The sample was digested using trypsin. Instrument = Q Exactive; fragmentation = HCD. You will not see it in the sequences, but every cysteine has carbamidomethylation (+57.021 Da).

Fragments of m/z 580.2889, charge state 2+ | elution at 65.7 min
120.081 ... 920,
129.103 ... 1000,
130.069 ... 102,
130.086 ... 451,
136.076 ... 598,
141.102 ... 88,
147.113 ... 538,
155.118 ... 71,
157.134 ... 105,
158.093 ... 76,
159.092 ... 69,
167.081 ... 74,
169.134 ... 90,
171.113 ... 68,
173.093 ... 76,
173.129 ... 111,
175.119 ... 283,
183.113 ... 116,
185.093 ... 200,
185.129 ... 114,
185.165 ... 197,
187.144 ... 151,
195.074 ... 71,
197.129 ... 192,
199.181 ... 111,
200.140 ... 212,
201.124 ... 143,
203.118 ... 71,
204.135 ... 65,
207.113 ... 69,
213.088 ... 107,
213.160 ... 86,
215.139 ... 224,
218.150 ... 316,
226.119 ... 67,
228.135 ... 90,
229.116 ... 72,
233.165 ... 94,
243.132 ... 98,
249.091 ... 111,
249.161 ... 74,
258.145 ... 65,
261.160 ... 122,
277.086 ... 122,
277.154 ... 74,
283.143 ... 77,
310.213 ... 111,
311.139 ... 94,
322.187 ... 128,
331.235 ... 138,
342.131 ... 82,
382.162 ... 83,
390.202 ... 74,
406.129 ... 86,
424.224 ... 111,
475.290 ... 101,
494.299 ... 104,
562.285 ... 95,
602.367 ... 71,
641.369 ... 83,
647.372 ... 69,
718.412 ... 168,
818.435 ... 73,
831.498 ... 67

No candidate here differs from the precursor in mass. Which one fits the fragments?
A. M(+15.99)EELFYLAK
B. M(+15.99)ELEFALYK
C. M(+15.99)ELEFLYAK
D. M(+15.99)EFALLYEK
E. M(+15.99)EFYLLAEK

A, which is M(+15.99)EELFYLAK.

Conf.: high, 99%
Interpreted peaks:
m/z 129.103: y1-H2O
m/z 120.081: immonium F
m/z 136.076: immonium Y
m/z 147.113: y1
m/z 130.086: y1-NH3
m/z 218.150: y2
m/z 200.140: y2-H2O
m/z 201.124: y2-NH3
m/z 331.235: y3
m/z 277.086: b2
m/z 249.091: a2
m/z 424.224: int. LFY
m/z 213.088: b2-CH4SO
m/z 494.299: y4
m/z 406.129: b3
m/z 641.369: y5
m/z 342.131: b3-CH4SO
m/z 390.202: int. ELF